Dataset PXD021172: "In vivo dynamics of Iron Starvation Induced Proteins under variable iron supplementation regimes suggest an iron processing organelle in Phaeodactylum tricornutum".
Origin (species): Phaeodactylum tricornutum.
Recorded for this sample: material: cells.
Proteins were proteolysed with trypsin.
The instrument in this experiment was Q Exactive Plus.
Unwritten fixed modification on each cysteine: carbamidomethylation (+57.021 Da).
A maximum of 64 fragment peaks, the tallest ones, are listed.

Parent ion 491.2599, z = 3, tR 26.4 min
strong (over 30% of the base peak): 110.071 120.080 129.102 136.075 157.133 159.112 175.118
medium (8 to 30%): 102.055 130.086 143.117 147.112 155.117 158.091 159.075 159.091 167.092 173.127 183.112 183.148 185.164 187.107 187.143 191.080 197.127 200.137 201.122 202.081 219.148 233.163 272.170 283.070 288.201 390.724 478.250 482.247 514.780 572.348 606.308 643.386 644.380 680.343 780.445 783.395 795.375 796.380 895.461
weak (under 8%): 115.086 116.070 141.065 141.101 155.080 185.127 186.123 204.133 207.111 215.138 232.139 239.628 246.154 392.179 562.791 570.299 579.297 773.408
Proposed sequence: IFSTQDHAAAAIAR - 0.99
Mods: none | Calculated monoisotopic mass: 1470.7579 Da | Precursor error: -0.0 ppm | Explained intensity: 30% | Bonds covered: 8 of 13 | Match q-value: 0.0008 | From protein: Adenosylhomocysteinase (PHATRDRAFT_18319, B7FT14) | Location: 80-93 | Protein's organism: Phaeodactylum tricornutum | Measured neutral mass: 1470.758 Da
What each peak is: 110.07: immonium H, 120.08: immonium F, 158.09: y1-NH3, 175.12: y1, 233.16: a2, 246.15: y2, 390.72: y8++, 562.79: y11++, 572.35: y6, 606.31: y12++, 643.39: y7, 780.45: y8, 895.46: y9